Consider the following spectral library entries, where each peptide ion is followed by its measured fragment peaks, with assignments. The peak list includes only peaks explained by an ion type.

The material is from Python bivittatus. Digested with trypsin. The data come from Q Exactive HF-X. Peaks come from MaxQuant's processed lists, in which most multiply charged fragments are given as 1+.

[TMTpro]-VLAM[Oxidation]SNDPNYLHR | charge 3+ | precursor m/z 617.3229
m=110.072;h=12 (H immonium)
m=136.076;h=5 (Y immonium)
m=175.119;h=25 (y1)
m=202.082;h=4 (internal-SN)
m=212.103;h=10 (internal-PN)
m=295.151;h=5 (y2-NH3)
m=305.214;h=6 (cleaved tag)
m=312.178;h=14 (y2)
m=317.109;h=3 (internal-SND)
m=375.165;h=5 (internal-PNY)
m=376.288;h=9 (a1)
m=404.283;h=35 (b1)
m=425.262;h=11 (y3)
m=517.367;h=44 (b2)
m=560.409;h=3 (a3)
m=588.326;h=17 (y4)
m=588.404;h=71 (b3)
m=625.310;h=3 (internal-PNYLH)
m=671.441;h=6 (b4-CH4SO)
m=685.342;h=5 (y5-NH3)
m=702.368;h=18 (y5)
m=735.439;h=14 (b4)
m=782.394;h=12 (y6-NH3)
m=799.421;h=100 (y6)
m=914.448;h=8 (y7)
m=987.543;h=9 (b7-CH4SO)
m=1028.491;h=5 (y8)
m=1051.541;h=6 (b7)
m=1115.524;h=8 (y9)
Probability: 99%

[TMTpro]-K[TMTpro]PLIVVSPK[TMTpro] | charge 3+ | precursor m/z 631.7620
m=211.144;h=7 (internal-PL)
m=305.214;h=16 (cleaved tag)
m=324.228;h=8 (internal-PLI)
m=423.297;h=6 (internal-PLIV)
m=451.320;h=28 (y1)
m=548.373;h=100 (y2)
m=635.405;h=47 (y3)
m=709.521;h=17 (a1)
m=734.473;h=25 (y4)
m=737.516;h=67 (b1)
m=833.541;h=18 (y5)
m=919.658;h=15 (a3)
m=947.653;h=48 (b3)
m=1032.742;h=19 (a4)
m=1060.737;h=69 (b4)
m=1131.811;h=8 (a5)
m=1156.762;h=18 (y8)
m=1159.807;h=57 (b5)
m=1258.874;h=25 (b6)
m=1327.896;h=5 (b7-H2O)
m=1345.906;h=15 (b7)
Probability: 99%

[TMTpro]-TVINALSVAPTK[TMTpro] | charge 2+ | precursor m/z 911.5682
m=305.214;h=9 (cleaved tag)
m=406.262;h=27 (b1)
m=451.320;h=22 (y1)
m=477.335;h=5 (a2)
m=487.320;h=5 (b2-H2O)
m=505.330;h=31 (b2)
m=552.367;h=5 (y2)
m=590.419;h=4 (a3)
m=618.414;h=29 (b3)
m=631.411;h=3 (y3-H2O)
m=649.420;h=100 (y3)
m=720.457;h=53 (y4)
m=732.457;h=24 (b4)
m=775.499;h=5 (a5)
m=803.495;h=37 (b5)
m=819.526;h=11 (y5)
m=888.587;h=5 (a6)
m=903.057;h=4 (precursor-NH3++)
m=906.558;h=23 (y6)
m=916.578;h=33 (b6)
m=985.600;h=16 (b7-H2O)
m=1003.610;h=28 (b7)
m=1019.643;h=11 (y7)
m=1074.683;h=3 (a8)
m=1084.667;h=30 (b8-H2O)
m=1090.677;h=6 (y8)
m=1102.679;h=12 (b8)
m=1173.716;h=31 (b9)
m=1204.722;h=8 (y9)
m=1317.806;h=5 (y10)
m=1822.128;h=59 (precursor)
Probability: 99%